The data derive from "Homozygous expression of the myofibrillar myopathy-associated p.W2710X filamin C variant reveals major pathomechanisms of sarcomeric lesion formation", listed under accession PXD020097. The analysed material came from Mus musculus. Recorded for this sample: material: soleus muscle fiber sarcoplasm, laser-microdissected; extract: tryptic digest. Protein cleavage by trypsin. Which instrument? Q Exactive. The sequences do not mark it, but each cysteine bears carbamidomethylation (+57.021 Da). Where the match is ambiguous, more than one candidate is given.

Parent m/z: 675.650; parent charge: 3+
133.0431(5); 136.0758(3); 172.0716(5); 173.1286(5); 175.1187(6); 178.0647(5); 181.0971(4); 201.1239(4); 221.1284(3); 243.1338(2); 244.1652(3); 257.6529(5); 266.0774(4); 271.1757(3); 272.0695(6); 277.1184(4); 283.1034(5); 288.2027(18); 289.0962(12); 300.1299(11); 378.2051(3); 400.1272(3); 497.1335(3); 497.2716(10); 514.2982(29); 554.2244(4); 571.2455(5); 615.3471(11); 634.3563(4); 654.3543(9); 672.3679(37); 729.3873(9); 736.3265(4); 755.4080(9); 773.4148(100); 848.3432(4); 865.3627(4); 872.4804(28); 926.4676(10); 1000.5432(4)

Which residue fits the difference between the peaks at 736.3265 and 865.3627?
The spacing of 129.0362 matches glutamate (E), whose residue mass is 129.0426.

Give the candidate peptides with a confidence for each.
NGQSTTFECQVTGTPEIR, 0.99

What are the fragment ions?
133.0431 is imm C(cam), 172.0716 is b2, 173.1286 is int(VT-CO), 175.1187 is y1, 201.1239 is int(VT), 243.1338 is int(EI), 257.6529 is y4^2+, 271.1757 is y2-NH3, 277.1184 is int(FE), 283.1034 is b3-NH3, 288.2027 is y2, 289.0962 is int(CQ), 300.1299 is b3, 378.2051 is y7-H2O^2+, 497.2716 is y4-NH3, 514.2982 is y4, 571.2455 is b6-H2O, 615.3471 is y5, 654.3543 is y6-H2O, 672.3679 is y6, 736.3265 is b7, 755.4080 is y7-H2O, 773.4148 is y7, 848.3432 is b8-NH3, 865.3627 is b8, 872.4804 is y8, 1000.5432 is y9

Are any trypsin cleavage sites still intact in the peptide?
Missed sites: 0.

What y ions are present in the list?
y1, y2, y4, y5, y6, y7, y8 and y9.

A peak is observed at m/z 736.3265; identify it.
m/z: 736.3265 | Ion: b7 | Description: the first 7 residues (NGQSTTF), charge 1+

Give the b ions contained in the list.
b2, b3, b7 and b8.